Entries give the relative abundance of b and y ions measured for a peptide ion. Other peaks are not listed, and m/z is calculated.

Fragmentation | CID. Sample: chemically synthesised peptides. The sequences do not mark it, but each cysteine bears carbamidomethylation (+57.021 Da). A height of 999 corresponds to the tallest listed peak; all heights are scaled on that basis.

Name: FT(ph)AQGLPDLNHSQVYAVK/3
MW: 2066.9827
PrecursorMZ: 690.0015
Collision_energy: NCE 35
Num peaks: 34
246.181 30 y2+
317.218 30 y3+
329.090 100 b2+
354.208 20 y6++
397.724 30 y7++
400.127 50 b3+
466.253 60 y8++
480.282 40 y4+
523.275 50 y9++
528.185 210 b4+
579.350 20 y5+
579.817 539 y10++
585.207 50 b5+
637.330 70 y11++
637.782 220 b11++
681.298 340 b12++
698.291 40 b6+
707.409 60 y6+
742.399 210 y13++
745.327 20 b13++
770.910 999 y14++
794.441 100 y7+
795.344 70 b7+
834.939 420 y15++
870.457 639 y16++
876.393 70 b15++
910.371 30 b8+
911.912 370 b16++
931.500 60 y8+
961.446 180 b17++
1023.455 20 b9+
1045.542 30 y9+
1137.498 30 b10+
1370.706 20 y12+

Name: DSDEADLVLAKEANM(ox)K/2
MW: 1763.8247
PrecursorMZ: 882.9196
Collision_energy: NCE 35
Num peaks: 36
294.148 30 y2+
318.093 30 b3+
408.191 90 y3+
447.136 80 b4+
460.747 20 y8++
479.228 140 y4+
510.281 70 y9++
518.173 140 b5+
566.823 110 y10++
579.288 40 b11++
608.271 270 y5+
624.337 60 y11++
633.200 200 b6+
643.809 60 b12++
659.855 170 y12++
679.328 50 b13++
724.377 260 y13++
736.366 519 y6+
746.284 350 b7+
781.890 120 y14++
807.403 749 y7+
809.867 100 b15++
825.406 699 y15++
845.352 410 b8+
920.487 999 y8+
958.436 200 b9+
1019.555 490 y9+
1029.474 170 b10+
1132.639 390 y10+
1157.568 20 b11+
1247.666 190 y11+
1286.611 180 b12+
1318.703 80 y12+
1357.648 130 b13+
1471.691 80 b14+
1618.726 20 b15+

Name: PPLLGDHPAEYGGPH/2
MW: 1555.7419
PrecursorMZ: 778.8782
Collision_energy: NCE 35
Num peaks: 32
253.130 50 y2+
308.197 60 b3+
310.151 40 y3+
367.172 90 y4+
421.281 100 b4+
478.302 50 b5+
482.717 10 y9++
514.264 30 b10++
530.236 300 y5+
568.741 10 y11++
593.329 729 b6+
595.796 30 b11++
624.306 40 b12++
625.283 70 y12++
652.817 90 b13++
659.278 90 y6+
681.826 150 y13++
701.344 90 b14++
730.315 999 y7+
827.368 619 y8+
898.478 70 b9+
964.427 579 y9+
1027.521 260 b10+
1079.454 70 y10+
1136.476 200 y11+
1190.584 150 b11+
1247.605 90 b12+
1249.560 100 y12+
1304.627 220 b13+
1362.644 40 y13+
1401.680 10 b14+
1459.696 20 y14+